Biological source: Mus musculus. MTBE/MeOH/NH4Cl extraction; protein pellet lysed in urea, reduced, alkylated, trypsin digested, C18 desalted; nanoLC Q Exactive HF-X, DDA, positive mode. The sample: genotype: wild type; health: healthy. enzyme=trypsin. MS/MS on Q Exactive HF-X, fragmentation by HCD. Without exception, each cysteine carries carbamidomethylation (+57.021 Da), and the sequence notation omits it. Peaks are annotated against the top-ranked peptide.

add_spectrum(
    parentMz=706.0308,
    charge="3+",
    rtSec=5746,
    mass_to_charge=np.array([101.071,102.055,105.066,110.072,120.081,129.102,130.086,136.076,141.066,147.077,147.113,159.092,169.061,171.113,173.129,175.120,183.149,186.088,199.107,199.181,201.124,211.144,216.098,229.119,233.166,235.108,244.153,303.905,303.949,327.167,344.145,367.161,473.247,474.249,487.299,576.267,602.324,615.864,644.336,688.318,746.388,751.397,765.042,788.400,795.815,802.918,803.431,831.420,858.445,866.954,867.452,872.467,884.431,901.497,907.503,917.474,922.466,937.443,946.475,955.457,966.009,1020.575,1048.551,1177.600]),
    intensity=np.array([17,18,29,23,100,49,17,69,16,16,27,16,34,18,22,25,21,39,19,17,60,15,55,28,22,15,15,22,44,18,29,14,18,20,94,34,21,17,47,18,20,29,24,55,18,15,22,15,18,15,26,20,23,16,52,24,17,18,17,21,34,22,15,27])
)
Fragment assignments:
imm. Q	101.07
imm. E	102.06
imm. F	120.08
imm. W	159.09
b2-NH3	169.06
y1	175.12
b2	186.09
y4++	244.15
internal PTQ	327.17
b4-NH3	367.16
y4	487.30
y5	602.32
y16+++	644.34
y12++	746.39
y6	788.40
y13++	802.92
y14-NH3++	858.45
y14++	866.95
y14++ M+1	867.45
y7	901.50
y15++	917.47
b9-NH3	922.47
y16++	966.01
y8	1048.55
y9	1177.60
Ranked matches:
  ANPTQLNTVEFLWDPSKR [high, 99%]
Modifications: none; Calculated monoisotopic mass: 2115.0749 Da; Mass error: -2.0 ppm; Intensity explained: 42%; Source protein: Alpha-globin transcription factor CP2 (Tfcp2, Q9ERA0); Neutral mass: 2115.071 Da